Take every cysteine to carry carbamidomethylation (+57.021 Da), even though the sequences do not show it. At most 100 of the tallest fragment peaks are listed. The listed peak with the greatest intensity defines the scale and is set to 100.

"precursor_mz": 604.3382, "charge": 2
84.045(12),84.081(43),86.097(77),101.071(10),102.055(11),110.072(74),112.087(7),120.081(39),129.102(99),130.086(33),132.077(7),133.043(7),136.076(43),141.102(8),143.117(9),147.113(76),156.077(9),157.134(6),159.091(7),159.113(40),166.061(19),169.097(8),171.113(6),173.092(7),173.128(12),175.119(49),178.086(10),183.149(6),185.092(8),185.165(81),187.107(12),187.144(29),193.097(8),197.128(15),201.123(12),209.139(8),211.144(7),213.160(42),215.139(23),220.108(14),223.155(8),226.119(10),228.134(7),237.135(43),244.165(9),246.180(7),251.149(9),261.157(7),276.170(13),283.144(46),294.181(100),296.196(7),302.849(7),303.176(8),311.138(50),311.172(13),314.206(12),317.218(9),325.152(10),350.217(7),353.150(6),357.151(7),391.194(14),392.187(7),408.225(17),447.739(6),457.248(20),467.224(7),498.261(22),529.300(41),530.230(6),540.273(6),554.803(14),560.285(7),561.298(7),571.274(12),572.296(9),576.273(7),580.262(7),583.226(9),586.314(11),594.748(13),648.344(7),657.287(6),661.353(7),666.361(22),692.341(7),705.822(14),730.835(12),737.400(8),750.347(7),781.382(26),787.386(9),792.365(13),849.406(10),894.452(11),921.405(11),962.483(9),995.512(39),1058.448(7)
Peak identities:
mz,ion
147.113,y1 +K
246.180,y2 +V
317.218,y3 +A
529.300,y5 +PD
666.361,y6 +H
781.382,y7 +D
391.194,y7++
894.452,y8 +L
447.739,y8++
995.512,y9 +T
498.261,y9++
554.803,y10++ +L
213.160,b2 +VL
314.206,b3 +T
962.483,b9
129.102,y1-H2O
130.086,y1-NH3
648.344,y6-H2O
296.196,b3-H2O
185.165,a2
467.224,internal TLDH
84.081,imm(K-NH3)
86.097,imm(L/I)
110.072,imm(H)
Peptide call: VLTLDHPDAVK - very high, 99%
Modifications: none | Backbone bonds with an ion: 9 of 10 | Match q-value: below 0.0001 | Source protein: Geranylgeranyl pyrophosphate synthase (Ggps1, Q9WTN0) | Residues whose order the peaks leave open: P7-D8

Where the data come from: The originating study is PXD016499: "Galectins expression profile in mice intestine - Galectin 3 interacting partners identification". The sample originates from Mus musculus. Sample conditions: strain: C57BL/6; material: jejunum enterocytes. Protease for the digest: trypsin. MS/MS fragmentation: HCD.